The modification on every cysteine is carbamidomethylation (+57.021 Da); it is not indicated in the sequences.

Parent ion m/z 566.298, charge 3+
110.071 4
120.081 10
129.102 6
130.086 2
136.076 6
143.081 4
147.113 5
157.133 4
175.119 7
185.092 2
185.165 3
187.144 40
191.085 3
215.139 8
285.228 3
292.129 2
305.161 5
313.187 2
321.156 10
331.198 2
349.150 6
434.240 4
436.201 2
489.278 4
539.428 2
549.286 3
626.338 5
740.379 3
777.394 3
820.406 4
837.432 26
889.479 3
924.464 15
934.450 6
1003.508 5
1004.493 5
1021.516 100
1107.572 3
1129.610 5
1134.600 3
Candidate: TLGSGFIPSPNHSGGLR (99%)
PTMs: none | Formula: C74H117N23O23 | Calculated mass: 1695.8693 Da | Explained intensity: 76% | Bond coverage: 9 of 16 | Precursor neutral mass: 1695.872 Da | Specificity: one end was not made by the enzyme | Residues the ladder does not order: T1-L2, G3-F6, S13-L16
Annotation: 110.071 = imm H, 120.081 = imm F, 175.119 = y1, 185.092 = internal PS, 187.144 = a2, 215.139 = b2, 292.129 = internal SGF, 305.161 = y6-NH3^2, 349.150 = internal GSGF, 489.278 = y5, 626.338 = y6, 740.379 = y7, 820.406 = y8-NH3, 837.432 = y8, 924.464 = y9, 1003.508 = y10-H2O, 1004.493 = y10-NH3, 1021.516 = y10, 1134.600 = y11

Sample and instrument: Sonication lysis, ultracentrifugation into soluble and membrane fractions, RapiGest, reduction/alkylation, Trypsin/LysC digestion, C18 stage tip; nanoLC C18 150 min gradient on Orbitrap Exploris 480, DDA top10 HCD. Digest: trypsin. The spectra were recorded on Orbitrap Exploris 480.